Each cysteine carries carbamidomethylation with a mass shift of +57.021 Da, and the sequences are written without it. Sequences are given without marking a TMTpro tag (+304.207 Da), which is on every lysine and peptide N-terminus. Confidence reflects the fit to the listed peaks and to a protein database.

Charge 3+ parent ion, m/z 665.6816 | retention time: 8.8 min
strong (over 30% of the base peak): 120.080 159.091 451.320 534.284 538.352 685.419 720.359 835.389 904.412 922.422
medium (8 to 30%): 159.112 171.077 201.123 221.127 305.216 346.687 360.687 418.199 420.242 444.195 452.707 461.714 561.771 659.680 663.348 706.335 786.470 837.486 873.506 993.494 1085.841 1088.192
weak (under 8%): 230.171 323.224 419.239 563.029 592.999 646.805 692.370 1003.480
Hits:
  DNWDSVTSTFSK, 99%
Molecular formula: C76[13C]14H137N17[15N]4O29
Theoretical neutral mass: 1994.0242 Da
Intensity explained: 71%
Cleavages seen: 10 of 11
Protein match: Apolipoprotein A-I (APOA1, P02647)
Location: 72-83
Precursor neutral mass: 1994.023 Da
Specificity: one end was not made by the enzyme
Identified fragments:
imm F: 120.080
imm W: 159.091
VT internal: 201.123
whole tag: 305.216
b1: 420.242
y1: 451.320
b2: 534.284
y2: 538.352
precursor-H2O^3: 659.680
y3: 685.419
a3: 692.370
b3: 720.359
y4: 786.470
b4: 835.389
y5: 873.506
b5-H2O: 904.412
b5: 922.422
b6-H2O: 1003.480

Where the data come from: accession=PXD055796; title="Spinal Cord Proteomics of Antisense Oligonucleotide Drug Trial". The sample was prepared from Homo sapiens. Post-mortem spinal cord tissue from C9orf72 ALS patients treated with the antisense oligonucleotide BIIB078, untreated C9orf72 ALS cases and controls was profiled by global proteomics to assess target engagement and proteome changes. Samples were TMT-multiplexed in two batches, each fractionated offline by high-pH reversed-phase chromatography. Digested with trypsin. Fragmentation by HCD; spectra measured on Orbitrap Astral.